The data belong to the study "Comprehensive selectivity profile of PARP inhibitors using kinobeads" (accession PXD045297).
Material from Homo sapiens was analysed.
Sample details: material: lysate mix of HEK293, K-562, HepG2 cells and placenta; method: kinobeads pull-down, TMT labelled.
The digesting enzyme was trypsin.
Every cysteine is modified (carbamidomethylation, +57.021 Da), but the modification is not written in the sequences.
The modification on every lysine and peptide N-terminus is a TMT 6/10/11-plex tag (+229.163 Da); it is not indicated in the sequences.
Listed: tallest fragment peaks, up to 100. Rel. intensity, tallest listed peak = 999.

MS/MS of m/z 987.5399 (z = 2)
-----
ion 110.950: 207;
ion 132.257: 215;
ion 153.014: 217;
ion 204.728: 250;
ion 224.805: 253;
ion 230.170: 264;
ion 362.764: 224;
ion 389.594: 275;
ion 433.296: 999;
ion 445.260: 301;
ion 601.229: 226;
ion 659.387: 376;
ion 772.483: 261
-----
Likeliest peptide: SQLTLPATQCPDGK
Posterior probability: 90%
Chemical formula: C79[13C]8H146N20[15N]2O27S
Calculated mass: 1973.0658 Da
Precursor error: -0.3 ppm
Bonds covered: 4 of 13
Residues whose order the peaks leave open: S1-Q2, L3-T4, P6-D12, G13-K14
Fragment ions: 433.296 is y2, 445.260 is b2, 659.387 is b4, 772.483 is b5, 230.170 is whole tag